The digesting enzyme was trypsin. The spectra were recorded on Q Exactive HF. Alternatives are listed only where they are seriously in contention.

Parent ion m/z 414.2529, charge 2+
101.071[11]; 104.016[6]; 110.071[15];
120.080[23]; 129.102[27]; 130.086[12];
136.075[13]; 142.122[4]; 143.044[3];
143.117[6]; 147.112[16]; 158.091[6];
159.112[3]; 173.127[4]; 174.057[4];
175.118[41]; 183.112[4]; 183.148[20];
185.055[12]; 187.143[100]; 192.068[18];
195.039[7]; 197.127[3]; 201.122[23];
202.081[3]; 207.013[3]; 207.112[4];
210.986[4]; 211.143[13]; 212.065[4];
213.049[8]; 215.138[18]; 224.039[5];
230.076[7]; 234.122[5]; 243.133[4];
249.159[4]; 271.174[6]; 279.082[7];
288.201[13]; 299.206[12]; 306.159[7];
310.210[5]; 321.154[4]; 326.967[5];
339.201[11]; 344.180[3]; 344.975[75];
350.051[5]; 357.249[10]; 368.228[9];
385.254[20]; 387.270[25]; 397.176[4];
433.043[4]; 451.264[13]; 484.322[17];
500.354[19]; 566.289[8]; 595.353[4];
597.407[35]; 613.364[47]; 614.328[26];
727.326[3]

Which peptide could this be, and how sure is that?
TLEVPIR
Estimated probability: 98%

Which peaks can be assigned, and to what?
y1 at 175.118, y2 at 288.201, y3 at 385.254, y4 at 484.322, y5 at 613.364, b2 at 215.138, b3 at 344.180, y1-NH3 at 158.091, y2-NH3 at 271.174, y3-NH3 at 368.228, y5-H2O at 595.353, b2-H2O at 197.127, a2 at 187.143, int(VPI) at 310.210

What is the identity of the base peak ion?
Ion: a2. m/z: 187.143. Corresponds to the first 2 residues (TL), charge 1+, minus CO.